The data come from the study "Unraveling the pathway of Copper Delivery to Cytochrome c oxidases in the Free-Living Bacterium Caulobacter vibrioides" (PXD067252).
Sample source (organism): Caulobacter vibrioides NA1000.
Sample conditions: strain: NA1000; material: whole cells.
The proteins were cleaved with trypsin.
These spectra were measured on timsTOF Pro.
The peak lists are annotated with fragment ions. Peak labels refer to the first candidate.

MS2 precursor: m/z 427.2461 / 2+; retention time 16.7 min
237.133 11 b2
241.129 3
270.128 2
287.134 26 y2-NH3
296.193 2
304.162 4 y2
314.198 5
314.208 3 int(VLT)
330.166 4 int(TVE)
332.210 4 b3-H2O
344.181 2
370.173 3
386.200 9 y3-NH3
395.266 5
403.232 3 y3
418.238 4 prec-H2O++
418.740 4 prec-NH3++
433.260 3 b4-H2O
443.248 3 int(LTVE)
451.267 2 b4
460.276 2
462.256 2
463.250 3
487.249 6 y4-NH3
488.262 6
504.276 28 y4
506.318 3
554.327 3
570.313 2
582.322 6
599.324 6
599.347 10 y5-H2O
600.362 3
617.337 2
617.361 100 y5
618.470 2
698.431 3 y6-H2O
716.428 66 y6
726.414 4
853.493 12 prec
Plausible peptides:
- HVLTVER (confident, 99%)
Modifications: none; Molecular formula: C37H64N12O11; Theoretical neutral mass: 852.4818 Da; Mass error: -4.8 ppm; Matched intensity: 82%; Cleavages seen: 5 of 6; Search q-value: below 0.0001; From protein: Tryptophan 2,3-dioxygenase (kynA, Q9A4E8); Measured neutral mass: 852.478 Da; Order not fixed by the main ion series: E6-R7